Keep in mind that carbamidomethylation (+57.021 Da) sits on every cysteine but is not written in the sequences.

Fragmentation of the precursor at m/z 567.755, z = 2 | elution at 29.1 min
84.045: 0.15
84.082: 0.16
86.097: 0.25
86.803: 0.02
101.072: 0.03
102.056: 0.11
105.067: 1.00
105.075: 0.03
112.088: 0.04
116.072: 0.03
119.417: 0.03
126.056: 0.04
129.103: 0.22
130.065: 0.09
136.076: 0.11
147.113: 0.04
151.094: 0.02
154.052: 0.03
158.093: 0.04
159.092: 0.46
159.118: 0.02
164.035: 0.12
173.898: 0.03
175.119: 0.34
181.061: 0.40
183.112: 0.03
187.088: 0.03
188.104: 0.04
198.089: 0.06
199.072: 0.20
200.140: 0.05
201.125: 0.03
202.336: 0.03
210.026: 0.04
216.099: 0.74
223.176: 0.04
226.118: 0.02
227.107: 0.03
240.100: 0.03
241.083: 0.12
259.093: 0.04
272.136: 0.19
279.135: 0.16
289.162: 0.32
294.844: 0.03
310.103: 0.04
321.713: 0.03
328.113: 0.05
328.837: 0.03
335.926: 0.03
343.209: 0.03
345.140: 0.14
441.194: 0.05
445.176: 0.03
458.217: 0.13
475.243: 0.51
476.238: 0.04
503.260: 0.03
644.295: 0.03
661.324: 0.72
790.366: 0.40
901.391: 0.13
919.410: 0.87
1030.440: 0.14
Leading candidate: SQEEWWNR (confident, 99%)
Modified residues: none | Explained intensity: 64% | Backbone bonds with an ion: 6 of 7 | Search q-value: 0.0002 | From protein: UDP-N-acetylglucosamine diphosphorylase (SMACR_12608, A0A8S9A7S6) | Protein positions: 93-100 | Neutral mass: 1133.495 Da | Order not fixed by the main ion series: S1-Q2
Peak identities:
84.045: 0.15 = immonium E-18
84.082: 0.16 = unassigned
86.097: 0.25 = unassigned
86.803: 0.02 = unassigned
101.072: 0.03 = immonium Q
102.056: 0.11 = immonium E
105.067: 1.00 = unassigned
105.075: 0.03 = unassigned
112.088: 0.04 = immonium R-17
116.072: 0.03 = unassigned
119.417: 0.03 = unassigned
126.056: 0.04 = unassigned
129.103: 0.22 = unassigned
130.065: 0.09 = unassigned
136.076: 0.11 = unassigned
147.113: 0.04 = unassigned
151.094: 0.02 = unassigned
154.052: 0.03 = unassigned
158.093: 0.04 = y_1-17
159.092: 0.46 = immonium W
159.118: 0.02 = unassigned
164.035: 0.12 = unassigned
173.898: 0.03 = unassigned
175.119: 0.34 = y_1
181.061: 0.40 = unassigned
183.112: 0.03 = unassigned
187.088: 0.03 = unassigned
188.104: 0.04 = a_2
198.089: 0.06 = b_2-18
199.072: 0.20 = b_2-17
200.140: 0.05 = unassigned
201.125: 0.03 = unassigned
202.336: 0.03 = unassigned
210.026: 0.04 = unassigned
216.099: 0.74 = b_2
223.176: 0.04 = unassigned
226.118: 0.02 = unassigned
227.107: 0.03 = unassigned
240.100: 0.03 = unassigned
241.083: 0.12 = int EE-18
259.093: 0.04 = int EE
272.136: 0.19 = y_2-17
279.135: 0.16 = unassigned
289.162: 0.32 = y_2
294.844: 0.03 = unassigned
310.103: 0.04 = unassigned
321.713: 0.03 = unassigned
328.113: 0.05 = b_3-17
328.837: 0.03 = unassigned
335.926: 0.03 = unassigned
343.209: 0.03 = unassigned
345.140: 0.14 = b_3
441.194: 0.05 = unassigned
445.176: 0.03 = int EEW
458.217: 0.13 = y_3-17
475.243: 0.51 = y_3
476.238: 0.04 = unassigned
503.260: 0.03 = unassigned
644.295: 0.03 = y_4-17
661.324: 0.72 = y_4
790.366: 0.40 = y_5
901.391: 0.13 = y_6-18
919.410: 0.87 = y_6
1030.440: 0.14 = y_7-17

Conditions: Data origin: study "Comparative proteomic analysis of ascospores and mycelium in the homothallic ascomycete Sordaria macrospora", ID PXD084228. The sample was taken from Sordaria macrospora. Conditions of this sample: genotype: wild type; medium: SWG medium. The digesting enzyme was trypsin. Instrument: Q Exactive HF, HCD.